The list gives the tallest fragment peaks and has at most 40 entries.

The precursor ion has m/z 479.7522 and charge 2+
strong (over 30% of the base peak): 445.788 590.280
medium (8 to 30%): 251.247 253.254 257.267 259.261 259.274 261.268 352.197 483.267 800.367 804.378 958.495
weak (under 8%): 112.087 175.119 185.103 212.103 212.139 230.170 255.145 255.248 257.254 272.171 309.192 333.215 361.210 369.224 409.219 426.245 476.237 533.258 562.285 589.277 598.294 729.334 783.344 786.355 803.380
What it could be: {"(tmt)-MDGGPPR": 0.99}
Mods: a TMT 6/10/11-plex tag on the N-terminus | Theoretical neutral mass: 957.4905 Da | Precursor error: -0.7 ppm | Backbone bonds with an ion: 6 of 6 | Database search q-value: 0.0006 | Neutral mass: 957.490 Da | Stretches of unproven order: none
Annotated peaks: 112.09 imm. R-NH3; 175.12 y1; 212.10 internal GGP; 230.17 intact tag; 255.15 y2-NH3; 272.17 y2; 333.22 a1; 352.20 y3-NH3; 361.21 b1; 369.22 y3; 409.22 y4-NH3; 426.25 y4; 476.24 b2; 483.27 y5; 533.26 b3; 562.29 a4; 590.28 b4; 598.29 y6; 958.50 precursor

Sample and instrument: organism=Mytilus galloprovincialis. Recorded for this sample: material: oocytes; multiplexed conditions: seawater control, DMSO 1.5 M, ethylene glycol 1.5 M, each cryoprotectant with flash freezing or monitored slow freezing; fraction: 3. Digestion: trypsin. Instrument for these spectra: LTQ Orbitrap Elite.